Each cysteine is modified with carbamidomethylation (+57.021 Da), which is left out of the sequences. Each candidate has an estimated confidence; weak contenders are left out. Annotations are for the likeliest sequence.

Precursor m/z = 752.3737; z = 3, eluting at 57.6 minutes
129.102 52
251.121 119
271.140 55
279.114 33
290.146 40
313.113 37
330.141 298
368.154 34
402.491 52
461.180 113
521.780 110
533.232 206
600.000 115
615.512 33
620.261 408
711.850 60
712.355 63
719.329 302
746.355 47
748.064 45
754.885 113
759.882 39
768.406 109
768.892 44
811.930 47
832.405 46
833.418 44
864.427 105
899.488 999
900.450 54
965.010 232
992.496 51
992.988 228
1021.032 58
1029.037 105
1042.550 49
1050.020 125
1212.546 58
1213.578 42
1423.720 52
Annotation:
y6	620.261
y7	719.329
y5	533.232
y14^2+	754.885
y10^2+	521.780
b14^2+	768.406
b13^2+ isotope	712.355
b13^2+	711.850
b11	1212.546
b3	271.140
a2	129.102
y18^2+	992.496
y10	1042.550
b7	746.355
y8	832.405
y2	290.146
b14-NH3^2+	759.882
Ranked matches:
1. GVNWAAFHPTMPLIVSGADDR via the M+1 peak (confidence 0.90)
Modified residues: none
Chemical formula: C101H152N28O29S
Calculated monoisotopic mass: 2253.1001 Da
Bonds covered: 8 of 20
Protein's organism: Homo sapiens

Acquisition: The sample originates from Homo sapiens. The digesting enzyme was trypsin. Fragmentation was carried out by HCD.